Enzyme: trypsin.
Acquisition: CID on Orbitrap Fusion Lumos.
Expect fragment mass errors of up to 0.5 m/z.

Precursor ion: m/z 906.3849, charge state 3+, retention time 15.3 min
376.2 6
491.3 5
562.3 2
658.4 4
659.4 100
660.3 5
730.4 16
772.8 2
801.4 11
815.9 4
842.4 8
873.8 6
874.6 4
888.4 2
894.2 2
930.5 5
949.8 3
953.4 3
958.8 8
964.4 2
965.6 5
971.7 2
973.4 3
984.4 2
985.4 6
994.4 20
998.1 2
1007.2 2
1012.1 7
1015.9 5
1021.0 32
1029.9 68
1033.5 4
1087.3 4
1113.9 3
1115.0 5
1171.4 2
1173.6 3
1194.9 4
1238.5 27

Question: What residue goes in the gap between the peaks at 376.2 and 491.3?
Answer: A residue mass of 115.0, that of aspartate (D), matches the observed gap of 115.1.

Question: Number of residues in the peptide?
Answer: 22 residues.

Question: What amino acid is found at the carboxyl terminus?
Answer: K = lysine.

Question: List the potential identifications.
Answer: LQSC[Carbamidomethyl]YC[Carbamidomethyl]C[Carbamidomethyl]DGREDGGEEAAPADK[TMT6plex]
Confidence in the match: confident

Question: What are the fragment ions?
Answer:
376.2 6 y1
491.3 5 y2
562.3 2 y3
658.4 4 ?
659.4 100 y4
660.3 5 y4+i
730.4 16 y5
772.8 2 b12(2+)
801.4 11 y6
815.9 4 y14(2+)
842.4 8 ?
873.8 6 ?
874.6 4 ?
888.4 2 ?
894.2 2 ?
930.5 5 y7
949.8 3 ?
953.4 3 y16(2+)
958.8 8 b16(2+)
964.4 2 ?
965.6 5 ?
971.7 2 ?
973.4 3 ?
984.4 2 ?
985.4 6 b17-H2O(2+)
994.4 20 b17(2+)
998.1 2 ?
1007.2 2 ?
1012.1 7 ?
1015.9 5 ?
1021.0 32 b18-H2O(2+)
1029.9 68 b18(2+)
1033.5 4 y17(2+)
1087.3 4 b8
1113.9 3 b20(2+)
1115.0 5 y18(2+)
1171.4 2 b21(2+)
1173.6 3 y10
1194.9 4 y19(2+)
1238.5 27 y20(2+)

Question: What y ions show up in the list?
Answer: y1, y2, y3, y4, y5, y6, y7, y10, y14, y16, y17, y18, y19 and y20.

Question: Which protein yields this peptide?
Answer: Retinoic acid-induced protein 1 (RAI1, Q7Z5J4), residues 1780 to 1801.